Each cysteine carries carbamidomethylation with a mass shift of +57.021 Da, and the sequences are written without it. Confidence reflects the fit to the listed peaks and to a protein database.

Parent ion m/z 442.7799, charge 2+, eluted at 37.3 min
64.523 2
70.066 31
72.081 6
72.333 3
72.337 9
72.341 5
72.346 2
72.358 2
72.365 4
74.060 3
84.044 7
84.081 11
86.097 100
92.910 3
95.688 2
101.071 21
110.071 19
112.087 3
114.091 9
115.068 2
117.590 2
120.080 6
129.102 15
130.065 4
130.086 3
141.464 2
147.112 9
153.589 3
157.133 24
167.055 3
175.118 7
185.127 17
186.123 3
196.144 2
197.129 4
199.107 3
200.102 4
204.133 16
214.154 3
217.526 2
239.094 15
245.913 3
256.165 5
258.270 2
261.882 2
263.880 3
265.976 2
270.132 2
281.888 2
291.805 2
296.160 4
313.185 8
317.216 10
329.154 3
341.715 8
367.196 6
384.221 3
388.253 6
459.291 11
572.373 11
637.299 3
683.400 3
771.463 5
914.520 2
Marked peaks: 147.112: y1, 204.133: y2, 317.216: y3, 388.253: y4, 459.291: y5, 572.373: y6, 771.463: y8, 185.127: b2, 313.185: b3, 129.102: y1-H2O, 130.086: y1-NH3, 186.123: y2-H2O, 683.400: y7-NH3, 296.160: b3-NH3, 157.133: a2, 200.102: internal AQ, 256.165: internal LAA, 384.221: internal AQLA, 84.044: imm Q-NH3, 84.081: imm K-NH3, 86.097: imm L/I, 101.071: imm Q
Best match: LAQLAALGK - 0.99
Formula: C40H73N11O11
Calculated mass: 883.5491 Da
Bonds covered: 8 of 8
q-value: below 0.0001
Protein match: Antitoxin (NITMOv2_3282, A0A0K2GFD6)
Taxon: Nitrospira moscoviensis
Observed mass: 883.545 Da

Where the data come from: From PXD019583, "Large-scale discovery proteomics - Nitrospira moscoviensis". The sample under study is from Nitrospira moscoviensis. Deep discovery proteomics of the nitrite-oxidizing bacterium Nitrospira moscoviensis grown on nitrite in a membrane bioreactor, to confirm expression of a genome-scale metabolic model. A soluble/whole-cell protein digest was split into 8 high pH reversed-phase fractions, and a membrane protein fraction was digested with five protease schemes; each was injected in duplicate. Conditions of this sample: run type: fraction series; strain: M-1; genome: NZ_CP011801.1; material: cells; medium: NOB mineral salts medium with nitrite; setting: membrane bioreactor, steady state; extract: soluble protein fraction, high pH reversed-phase fractionated; fraction: high pH fraction 6. Digestion: trypsin. Run on Q Exactive.